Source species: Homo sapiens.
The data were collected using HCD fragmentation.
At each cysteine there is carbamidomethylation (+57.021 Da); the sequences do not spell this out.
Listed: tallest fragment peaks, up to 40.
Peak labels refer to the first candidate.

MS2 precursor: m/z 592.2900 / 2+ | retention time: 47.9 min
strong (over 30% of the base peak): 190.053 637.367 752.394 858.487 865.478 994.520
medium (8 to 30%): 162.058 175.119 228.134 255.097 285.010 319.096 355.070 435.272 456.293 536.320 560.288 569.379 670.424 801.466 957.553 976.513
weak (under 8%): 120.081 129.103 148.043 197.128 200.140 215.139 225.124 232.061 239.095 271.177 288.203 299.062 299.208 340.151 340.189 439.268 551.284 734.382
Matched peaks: 190.053 b1; 994.520 y8; 752.394 y6; 637.367 y5; 865.478 y7; 319.096 b2; 175.119 y1; 255.097 b2-CH4SO; 536.320 y4; 435.272 y3; 976.513 y8-H2O; 560.288 precursor-CH4SO++; 162.058 a1; 288.203 y2; 734.382 y6-H2O; 120.081 immonium F; 271.177 y2-NH3
Candidates:
#1 [+42.0106]-M[+15.9949]ELDTTFLR, 99%
Mods: acetylation on the N-terminus and oxidation on M1
Elemental formula: C51H82N12O18S
Mass error: +5.4 ppm
Explained intensity: 62%
Taxon: Homo sapiens
Order not fixed by the main ion series: none